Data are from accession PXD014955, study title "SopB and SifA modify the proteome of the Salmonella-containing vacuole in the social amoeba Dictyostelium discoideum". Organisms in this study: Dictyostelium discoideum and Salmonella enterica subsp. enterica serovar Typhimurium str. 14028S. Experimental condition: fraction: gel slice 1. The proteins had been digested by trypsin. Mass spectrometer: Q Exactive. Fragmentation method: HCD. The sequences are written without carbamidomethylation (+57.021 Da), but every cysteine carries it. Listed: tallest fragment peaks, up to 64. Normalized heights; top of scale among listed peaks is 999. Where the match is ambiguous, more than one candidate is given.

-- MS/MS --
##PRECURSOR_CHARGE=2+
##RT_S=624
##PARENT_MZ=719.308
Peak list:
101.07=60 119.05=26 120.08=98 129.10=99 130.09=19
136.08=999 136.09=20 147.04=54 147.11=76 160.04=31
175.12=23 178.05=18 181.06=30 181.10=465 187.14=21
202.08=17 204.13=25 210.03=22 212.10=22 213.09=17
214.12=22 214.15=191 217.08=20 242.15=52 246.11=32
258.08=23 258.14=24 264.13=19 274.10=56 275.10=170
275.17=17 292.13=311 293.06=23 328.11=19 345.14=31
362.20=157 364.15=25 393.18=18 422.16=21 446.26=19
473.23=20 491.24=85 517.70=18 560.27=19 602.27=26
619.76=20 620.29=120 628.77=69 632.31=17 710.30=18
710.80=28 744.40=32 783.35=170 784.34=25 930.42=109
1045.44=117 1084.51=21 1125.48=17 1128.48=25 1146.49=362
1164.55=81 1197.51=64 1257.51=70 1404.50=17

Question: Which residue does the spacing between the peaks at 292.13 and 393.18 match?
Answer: Gap of 101.05 observed, consistent with residue mass 101.05 for threonine (T).

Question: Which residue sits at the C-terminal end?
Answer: Lysine, symbol K.

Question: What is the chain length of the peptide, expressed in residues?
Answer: Residues: 11.

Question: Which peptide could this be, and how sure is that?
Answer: YQTDFYEESQK (0.90)

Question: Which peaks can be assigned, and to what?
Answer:
Y immonium 136.08
y9 1146.49
b2 292.13
b2-17 275.10
y6 783.35
y3 362.20
y5 620.29
y8 1045.44
y7 930.42
y1-18 129.10
F immonium 120.08
y4 491.24
y1 147.11
y10-17 1257.51
y10-18^2 628.77
Q immonium 101.07
int(QTD) 345.14
precursor-17^2 710.80
y5-18 602.27
y9-18 1128.48
y2-17 258.14
int(YEE) 422.16
int(TD) 217.08
y4-18 473.23
a2 264.13
y1-17 130.09
b3 393.18
precursor-18^2 710.30
y2 275.17

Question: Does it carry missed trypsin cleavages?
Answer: None were missed.

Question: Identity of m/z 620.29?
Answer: m/z 620.29: y5, the last 5 residues (EESQK), charge 1+.